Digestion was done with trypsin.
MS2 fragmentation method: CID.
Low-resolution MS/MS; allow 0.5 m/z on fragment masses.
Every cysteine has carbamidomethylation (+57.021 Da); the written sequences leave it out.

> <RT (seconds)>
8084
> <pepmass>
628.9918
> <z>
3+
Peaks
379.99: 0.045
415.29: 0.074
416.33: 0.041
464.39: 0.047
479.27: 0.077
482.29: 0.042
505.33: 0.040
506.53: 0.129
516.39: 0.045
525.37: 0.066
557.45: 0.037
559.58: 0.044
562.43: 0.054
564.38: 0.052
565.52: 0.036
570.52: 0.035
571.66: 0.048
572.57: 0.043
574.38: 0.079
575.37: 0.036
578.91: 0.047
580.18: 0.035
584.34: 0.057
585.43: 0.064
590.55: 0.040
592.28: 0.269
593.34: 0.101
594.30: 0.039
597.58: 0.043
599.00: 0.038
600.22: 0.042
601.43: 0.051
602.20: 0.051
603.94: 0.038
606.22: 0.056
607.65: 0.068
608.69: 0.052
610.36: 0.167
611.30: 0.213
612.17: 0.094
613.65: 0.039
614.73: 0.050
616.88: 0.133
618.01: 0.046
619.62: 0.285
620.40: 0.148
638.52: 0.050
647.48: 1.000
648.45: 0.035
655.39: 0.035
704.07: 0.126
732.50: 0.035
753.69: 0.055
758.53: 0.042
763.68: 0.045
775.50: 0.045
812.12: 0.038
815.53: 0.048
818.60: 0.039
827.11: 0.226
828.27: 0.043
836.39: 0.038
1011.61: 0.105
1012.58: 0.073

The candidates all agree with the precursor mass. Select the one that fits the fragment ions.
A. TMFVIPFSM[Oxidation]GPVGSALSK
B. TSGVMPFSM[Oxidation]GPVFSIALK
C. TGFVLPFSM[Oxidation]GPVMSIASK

Result: A, TMFVIPFSM[Oxidation]GPVGSALSK. b and y ions matched: 14 for A, 1 for B and 3 for C.

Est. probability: 99%
Identified fragments:
  479.27 b4
  505.33 y5
  562.43 y6
  592.28 b5
  593.34 b5 iso1
  647.48 y13++
  704.07 y14++
  758.53 y8
  815.53 y9
  827.11 y16++
  836.39 b7